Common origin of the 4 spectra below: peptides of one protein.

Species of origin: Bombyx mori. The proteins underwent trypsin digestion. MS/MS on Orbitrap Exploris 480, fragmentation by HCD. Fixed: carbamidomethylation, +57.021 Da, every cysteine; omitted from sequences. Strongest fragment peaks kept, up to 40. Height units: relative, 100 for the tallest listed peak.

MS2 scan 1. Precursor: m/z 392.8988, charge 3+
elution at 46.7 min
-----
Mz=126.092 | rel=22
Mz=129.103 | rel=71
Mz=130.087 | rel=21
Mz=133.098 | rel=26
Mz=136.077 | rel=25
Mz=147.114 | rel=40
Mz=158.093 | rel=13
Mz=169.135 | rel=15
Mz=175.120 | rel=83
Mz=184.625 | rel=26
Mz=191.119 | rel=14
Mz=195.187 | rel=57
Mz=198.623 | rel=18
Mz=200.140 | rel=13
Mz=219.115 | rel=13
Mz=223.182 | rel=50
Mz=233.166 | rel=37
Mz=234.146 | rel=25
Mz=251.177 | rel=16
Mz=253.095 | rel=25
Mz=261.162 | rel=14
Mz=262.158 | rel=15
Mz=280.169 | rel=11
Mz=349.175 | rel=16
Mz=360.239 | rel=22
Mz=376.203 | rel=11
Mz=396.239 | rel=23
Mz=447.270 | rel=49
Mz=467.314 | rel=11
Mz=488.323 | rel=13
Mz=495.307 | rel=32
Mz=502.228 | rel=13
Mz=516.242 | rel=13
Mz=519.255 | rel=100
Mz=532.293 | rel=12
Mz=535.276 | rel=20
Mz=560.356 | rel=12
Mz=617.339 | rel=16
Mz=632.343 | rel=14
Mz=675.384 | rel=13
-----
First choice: KIM[Oxidation]IDLSGKR
Chance of being right: 0.99
Labelled peaks: 158.093 -> y1-NH3; 175.120 -> y1; 360.239 -> y3; 447.270 -> y4; 560.356 -> y5; 617.339 -> b5; 675.384 -> y6

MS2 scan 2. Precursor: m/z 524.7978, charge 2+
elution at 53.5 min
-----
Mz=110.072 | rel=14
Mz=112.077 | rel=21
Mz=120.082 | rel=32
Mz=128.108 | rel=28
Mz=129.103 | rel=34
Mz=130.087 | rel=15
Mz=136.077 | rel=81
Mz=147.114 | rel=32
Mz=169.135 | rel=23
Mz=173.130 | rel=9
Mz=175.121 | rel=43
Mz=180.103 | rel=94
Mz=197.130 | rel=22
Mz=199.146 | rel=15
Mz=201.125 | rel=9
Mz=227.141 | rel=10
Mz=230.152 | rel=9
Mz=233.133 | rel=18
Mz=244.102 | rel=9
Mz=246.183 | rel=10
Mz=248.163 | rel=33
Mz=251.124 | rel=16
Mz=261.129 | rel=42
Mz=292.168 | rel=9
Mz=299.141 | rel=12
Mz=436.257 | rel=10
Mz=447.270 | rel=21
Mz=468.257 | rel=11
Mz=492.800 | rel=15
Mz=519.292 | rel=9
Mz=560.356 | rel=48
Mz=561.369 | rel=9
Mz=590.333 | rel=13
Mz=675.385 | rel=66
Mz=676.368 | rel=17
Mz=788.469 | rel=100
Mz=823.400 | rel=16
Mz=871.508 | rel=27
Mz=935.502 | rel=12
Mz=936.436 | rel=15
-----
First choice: IM[Oxidation]IDLSGKR
Chance of being right: 0.99
Labelled peaks: 175.121 -> y1; 197.130 -> b2-CH4SO; 233.133 -> a2; 261.129 -> b2; 436.257 -> y8-CH4SO++; 447.270 -> y4; 468.257 -> y8++; 492.800 -> precursor-CH4SO++; 560.356 -> y5; 675.385 -> y6; 788.469 -> y7; 871.508 -> y8-CH4SO; 935.502 -> y8

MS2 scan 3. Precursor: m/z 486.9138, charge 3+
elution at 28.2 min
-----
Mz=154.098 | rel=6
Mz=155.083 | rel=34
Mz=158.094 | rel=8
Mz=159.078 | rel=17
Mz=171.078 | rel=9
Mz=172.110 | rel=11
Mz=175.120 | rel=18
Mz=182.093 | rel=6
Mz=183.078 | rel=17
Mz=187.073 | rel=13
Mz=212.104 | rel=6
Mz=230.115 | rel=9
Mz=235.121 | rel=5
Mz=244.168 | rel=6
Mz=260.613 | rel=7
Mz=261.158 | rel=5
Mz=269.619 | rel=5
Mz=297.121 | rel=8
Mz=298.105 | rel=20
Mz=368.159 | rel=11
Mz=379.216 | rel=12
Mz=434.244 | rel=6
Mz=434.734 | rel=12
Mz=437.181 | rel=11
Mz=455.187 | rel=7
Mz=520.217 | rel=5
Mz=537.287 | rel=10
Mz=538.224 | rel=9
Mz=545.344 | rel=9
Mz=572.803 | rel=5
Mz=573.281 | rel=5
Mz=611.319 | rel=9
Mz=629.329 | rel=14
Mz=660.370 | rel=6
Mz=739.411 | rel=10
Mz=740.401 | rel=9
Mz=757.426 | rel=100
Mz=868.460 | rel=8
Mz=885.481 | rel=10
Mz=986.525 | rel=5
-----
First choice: QADASTQPDRLEK
Chance of being right: 0.99
Labelled peaks: 159.078 -> int AS; 172.110 -> a2; 182.093 -> b2-H2O; 183.078 -> b2-NH3; 187.073 -> int AD; 212.104 -> int TQ-H2O; 230.115 -> int TQ; 297.121 -> b3-H2O; 298.105 -> b3-NH3; 368.159 -> b4-H2O; 379.216 -> y6++; 434.244 -> y7-H2O++; 434.734 -> y7-NH3++; 455.187 -> b5-H2O; 537.287 -> y9++; 545.344 -> y4; 572.803 -> y10++; 611.319 -> int PDRLE; 660.370 -> y5; 739.411 -> y6-H2O; 740.401 -> y6-NH3; 757.426 -> y6; 868.460 -> y7-NH3; 885.481 -> y7; 986.525 -> y8

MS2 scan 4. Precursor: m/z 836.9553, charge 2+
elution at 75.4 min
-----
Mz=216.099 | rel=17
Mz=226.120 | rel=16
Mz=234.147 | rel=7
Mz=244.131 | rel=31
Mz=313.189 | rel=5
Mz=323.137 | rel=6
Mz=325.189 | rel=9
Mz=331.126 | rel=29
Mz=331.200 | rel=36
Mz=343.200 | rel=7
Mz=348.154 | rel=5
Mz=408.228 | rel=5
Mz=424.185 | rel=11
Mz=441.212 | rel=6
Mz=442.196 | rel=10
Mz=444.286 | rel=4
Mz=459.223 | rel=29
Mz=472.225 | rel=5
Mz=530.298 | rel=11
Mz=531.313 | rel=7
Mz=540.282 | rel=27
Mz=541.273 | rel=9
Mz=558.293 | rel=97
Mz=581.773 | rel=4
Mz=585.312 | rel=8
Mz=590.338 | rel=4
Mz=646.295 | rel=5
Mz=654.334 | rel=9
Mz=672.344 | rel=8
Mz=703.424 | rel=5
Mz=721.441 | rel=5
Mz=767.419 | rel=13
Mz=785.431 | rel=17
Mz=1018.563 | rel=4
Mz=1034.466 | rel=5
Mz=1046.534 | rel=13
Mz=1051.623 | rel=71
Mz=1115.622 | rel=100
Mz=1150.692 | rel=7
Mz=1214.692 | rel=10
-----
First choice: TNDKVPGAVM[Oxidation]LSLPSK
Chance of being right: 0.99
Labelled peaks: 216.099 -> b2; 226.120 -> int PGA; 234.147 -> y2; 244.131 -> int DK; 313.189 -> y3-H2O; 325.189 -> int VPGA; 331.126 -> b3; 331.200 -> y3; 343.200 -> int DKV; 441.212 -> b4-H2O; 442.196 -> b4-NH3; 444.286 -> y4; 459.223 -> b4; 472.225 -> int PGAVM[Oxidation]; 530.298 -> a5; 531.313 -> y5; 540.282 -> b5-H2O; 558.293 -> b5; 585.312 -> int PGAVM[Oxidation]L; 1018.563 -> y10; 1051.623 -> y11-CH4SO; 1115.622 -> y11; 1150.692 -> y12-CH4SO; 1214.692 -> y12

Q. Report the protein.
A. Uncharacterized protein (101744109, A0A8R1WIC9).

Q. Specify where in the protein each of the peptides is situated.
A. TNDKVPGAVMLSLPSK (56-71), KIMIDLSGKR (73-82), IMIDLSGKR (74-82), QADASTQPDRLEK (262-274).

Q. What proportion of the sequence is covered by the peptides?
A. In residues: 39 of 544, or 7%.